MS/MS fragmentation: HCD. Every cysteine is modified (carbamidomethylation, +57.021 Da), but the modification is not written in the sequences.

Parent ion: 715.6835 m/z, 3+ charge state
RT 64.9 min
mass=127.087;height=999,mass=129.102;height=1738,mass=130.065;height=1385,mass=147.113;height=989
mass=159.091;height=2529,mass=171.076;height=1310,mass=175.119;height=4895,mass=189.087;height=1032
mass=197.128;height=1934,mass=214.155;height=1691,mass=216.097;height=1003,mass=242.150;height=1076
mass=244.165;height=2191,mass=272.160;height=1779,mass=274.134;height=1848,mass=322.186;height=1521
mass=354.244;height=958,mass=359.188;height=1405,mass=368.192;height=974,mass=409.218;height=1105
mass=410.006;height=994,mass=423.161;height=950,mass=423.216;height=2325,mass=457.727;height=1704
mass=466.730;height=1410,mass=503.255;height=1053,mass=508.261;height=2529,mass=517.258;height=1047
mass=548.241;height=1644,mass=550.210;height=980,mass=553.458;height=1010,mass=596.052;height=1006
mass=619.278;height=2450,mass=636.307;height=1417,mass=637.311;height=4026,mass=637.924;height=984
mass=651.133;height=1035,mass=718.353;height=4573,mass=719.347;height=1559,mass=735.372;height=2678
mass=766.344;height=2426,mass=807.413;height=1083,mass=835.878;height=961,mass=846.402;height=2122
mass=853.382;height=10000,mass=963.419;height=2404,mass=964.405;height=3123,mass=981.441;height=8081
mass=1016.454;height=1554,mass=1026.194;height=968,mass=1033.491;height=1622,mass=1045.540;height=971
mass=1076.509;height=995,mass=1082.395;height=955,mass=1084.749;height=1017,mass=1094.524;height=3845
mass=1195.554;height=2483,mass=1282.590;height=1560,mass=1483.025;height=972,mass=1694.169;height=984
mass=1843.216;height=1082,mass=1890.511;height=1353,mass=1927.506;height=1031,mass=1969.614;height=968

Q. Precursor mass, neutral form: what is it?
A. 2144.029 Da, from (m/z − 1.00728) × 3.

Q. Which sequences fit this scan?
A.
1. QLEGHAVQSTLQSEEWFR (99%)

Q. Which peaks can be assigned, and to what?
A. 159.091: immonium W, 171.076: internal-ST-H2O, 175.119: y1, 189.087: internal-ST, 214.155: a2, 216.097: internal-QS, 242.150: b2, 274.134: b5-H2O^2, 322.186: y2, 359.188: b7-H2O^2, 368.192: b7^2, 423.216: b8-H2O^2, 466.730: b9-H2O^2, 508.261: y3, 517.258: b10-H2O^2, 548.241: b5-NH3, 619.278: b6-NH3, 636.307: b6, 637.311: y4, 718.353: b7-NH3, 735.372: b7, 766.344: y5, 846.402: b8-NH3, 853.382: y6, 963.419: y7-H2O, 964.405: y7-NH3, 981.441: y7, 1033.491: b10-H2O, 1076.509: y8-H2O, 1094.524: y8, 1195.554: y9, 1282.590: y10

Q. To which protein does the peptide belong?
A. Neurofilament heavy polypeptide (NEFH, P12036), residues 277 to 294.

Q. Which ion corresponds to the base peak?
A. m/z: 853.382 | Ion: y6 | Description: the last 6 residues (SEEWFR), charge 1+

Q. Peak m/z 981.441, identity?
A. That's y7 at m/z 981.441, in other words the last 7 residues (QSEEWFR), charge 1+.